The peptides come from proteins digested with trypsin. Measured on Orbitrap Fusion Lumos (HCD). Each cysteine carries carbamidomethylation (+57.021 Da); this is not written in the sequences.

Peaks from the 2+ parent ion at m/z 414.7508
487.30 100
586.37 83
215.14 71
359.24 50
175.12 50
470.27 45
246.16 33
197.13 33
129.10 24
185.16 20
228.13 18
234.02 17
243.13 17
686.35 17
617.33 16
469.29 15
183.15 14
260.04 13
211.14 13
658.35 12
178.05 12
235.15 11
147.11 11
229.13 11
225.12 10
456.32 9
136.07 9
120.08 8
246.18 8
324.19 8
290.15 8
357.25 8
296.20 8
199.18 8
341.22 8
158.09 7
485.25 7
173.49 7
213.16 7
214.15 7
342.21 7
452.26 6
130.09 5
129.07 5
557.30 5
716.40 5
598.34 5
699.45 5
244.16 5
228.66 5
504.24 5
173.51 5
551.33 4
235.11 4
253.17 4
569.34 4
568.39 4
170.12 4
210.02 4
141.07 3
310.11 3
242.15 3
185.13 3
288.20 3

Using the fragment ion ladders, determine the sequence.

The 2+ precursor at m/z 414.7508 corresponds to a neutral mass of 827.487 Da.

y ions, from the C-terminus, starting at water plus a proton (19.018):
y1 175.12: +156.10 = R
y2 246.16: +71.04 = A
y3 359.24: +113.08 = L/I
y4 487.30: +128.06 = Q
y5 586.37: +99.07 = V
y6 699.45: +113.08 = L/I
From the end of the y ladder to the whole peptide (MH+): 129.04 = E

The peptide in the match is ELVQIAR, at 827.487 Da by calculation. The masses do not tell L from I, so that choice is not read from the ladders.

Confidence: very strong
Marked peaks: 158.09 = y1-NH3, 175.12 = y1, 185.13 = int IA, 185.16 = int LV-CO, 213.16 = int LV, 214.15 = int QI-CO, 215.14 = a2, 225.12 = b2-H2O, 228.13 = int VQ, 229.13 = y2-NH3, 242.15 = int QI, 243.13 = b2, 246.16 = y2, 324.19 = b3-H2O, 341.22 = int LVQ, 342.21 = y3-NH3, 359.24 = y3, 452.26 = b4-H2O, 469.29 = y4-H2O, 470.27 = y4-NH3, 487.30 = y4, 569.34 = y5-NH3, 586.37 = y5, 699.45 = y6